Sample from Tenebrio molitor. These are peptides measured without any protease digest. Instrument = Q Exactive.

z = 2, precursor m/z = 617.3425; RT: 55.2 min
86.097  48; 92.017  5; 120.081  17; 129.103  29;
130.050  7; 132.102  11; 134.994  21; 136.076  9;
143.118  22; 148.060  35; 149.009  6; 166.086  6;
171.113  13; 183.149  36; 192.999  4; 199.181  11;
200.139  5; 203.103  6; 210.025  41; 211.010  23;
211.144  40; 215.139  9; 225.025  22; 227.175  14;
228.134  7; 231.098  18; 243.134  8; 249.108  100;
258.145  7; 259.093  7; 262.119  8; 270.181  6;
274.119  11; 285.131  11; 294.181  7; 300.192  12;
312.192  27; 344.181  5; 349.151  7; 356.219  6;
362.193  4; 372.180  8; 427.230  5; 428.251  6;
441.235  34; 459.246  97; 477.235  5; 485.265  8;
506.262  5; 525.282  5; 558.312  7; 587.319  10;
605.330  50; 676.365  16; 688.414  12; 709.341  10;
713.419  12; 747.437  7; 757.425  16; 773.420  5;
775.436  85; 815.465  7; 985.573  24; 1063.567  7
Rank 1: AVKETFVPLTE
Posterior probability: 99%
Not ruled out: none in contention
Modifications: none; Mass error: +4.2 ppm; Matched intensity: 62%; Cleavages seen: 7 of 10; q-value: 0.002; Species: Tenebrio molitor
Fragment ions: 148.06 = y1 +E | 249.11 = y2 +T | 362.19 = y3 +L | 459.25 = y4 +P | 558.31 = y5 +V | 1063.57 = y9 | 171.11 = b2 +AV | 428.25 = b4 +KE | 676.37 = b6 +TF | 775.44 = b7 +V | 985.57 = b9 +PL | 130.05 = y1-H2O | 231.10 = y2-H2O | 344.18 = y3-H2O | 441.24 = y4-H2O | 757.43 = b7-H2O | 143.12 = a2 | 747.44 = a7 | 183.15 = int. PL-CO | 211.14 = int. PL | 215.14 = int. LT | 258.15 = int. KE | 294.18 = int. PLT-H2O | 312.19 = int. PLT | 477.24 = int. ETFV | 506.26 = int. KETF | 86.10 = L/I immonium | 120.08 = F immonium